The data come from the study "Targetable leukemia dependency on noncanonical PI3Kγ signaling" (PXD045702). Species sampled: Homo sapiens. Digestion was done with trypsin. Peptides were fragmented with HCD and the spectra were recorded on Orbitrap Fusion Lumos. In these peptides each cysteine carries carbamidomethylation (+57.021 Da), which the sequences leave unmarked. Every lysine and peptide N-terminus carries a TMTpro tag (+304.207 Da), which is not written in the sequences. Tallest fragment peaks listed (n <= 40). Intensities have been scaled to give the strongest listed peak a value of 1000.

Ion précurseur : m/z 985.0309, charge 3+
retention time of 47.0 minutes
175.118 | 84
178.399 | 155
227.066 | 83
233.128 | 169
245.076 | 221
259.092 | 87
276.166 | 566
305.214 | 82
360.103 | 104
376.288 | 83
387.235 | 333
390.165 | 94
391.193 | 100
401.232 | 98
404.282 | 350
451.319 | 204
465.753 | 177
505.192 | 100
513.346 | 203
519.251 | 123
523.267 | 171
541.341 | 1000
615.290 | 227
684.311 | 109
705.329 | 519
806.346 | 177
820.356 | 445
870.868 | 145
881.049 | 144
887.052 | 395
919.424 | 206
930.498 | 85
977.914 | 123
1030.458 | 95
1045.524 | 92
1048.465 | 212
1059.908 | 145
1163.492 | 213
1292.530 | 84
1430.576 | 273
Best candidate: VHPYEDS(+79.97)DS(+79.97)S(+79.97)EDEVDWQDTR
P(correct): 98%
PTMs: phosphorylation on S7, phosphorylation on S9 and phosphorylation on S10; Molecular formula: C108[13C]7H169N28[15N]2O55P3; Mass error: -1.0 ppm; Explained intensity: 69%; Backbone bonds with an ion: 15 of 19; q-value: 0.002; Residues the ladder does not order: P3-Y4, S7-S10
Annotated peaks: y1 = 175.118, internal ED-H2O = 227.066, internal ED = 245.076, y2 = 276.166, whole tag = 305.214, a1 = 376.288, internal PYE = 390.165, y3 = 391.193, b4^2 = 401.232, b1 = 404.282, b5^2 = 465.753, internal PYED = 505.192, a2 = 513.346, y4 = 519.251, b6^2 = 523.267, b2 = 541.341, b8-H3PO4^2 = 615.290, y5 = 705.329, y6 = 820.356, y7 = 919.424, b5 = 930.498, y8-H2O = 1030.458, b6 = 1045.524, y8 = 1048.465, y9 = 1163.492, y10 = 1292.530